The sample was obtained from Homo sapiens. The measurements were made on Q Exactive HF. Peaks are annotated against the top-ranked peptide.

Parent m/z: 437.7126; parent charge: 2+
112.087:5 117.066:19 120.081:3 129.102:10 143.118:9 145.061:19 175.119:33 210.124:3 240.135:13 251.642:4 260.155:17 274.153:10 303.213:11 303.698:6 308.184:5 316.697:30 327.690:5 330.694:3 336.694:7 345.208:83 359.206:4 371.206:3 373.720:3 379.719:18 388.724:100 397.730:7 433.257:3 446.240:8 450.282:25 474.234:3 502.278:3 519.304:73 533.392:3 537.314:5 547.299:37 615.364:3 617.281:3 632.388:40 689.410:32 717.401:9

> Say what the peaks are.
- y1 +R, 175.119
- b2 +SG, 145.061
- y5-H3PO4, 632.388
- y5-H3PO4++, 316.697
- y6-H3PO4, 689.410
- y6-H3PO4++, 345.208
- a2, 117.066
- parent-H3PO4++, 388.724
- Imm-R-NH3, 112.087
- Imm-F, 120.081

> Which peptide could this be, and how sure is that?
SGKS(ph)LFR, probability 99%

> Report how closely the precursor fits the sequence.
theoretical_mz=437.7128; error=-0.4 ppm.

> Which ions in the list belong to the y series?
y1.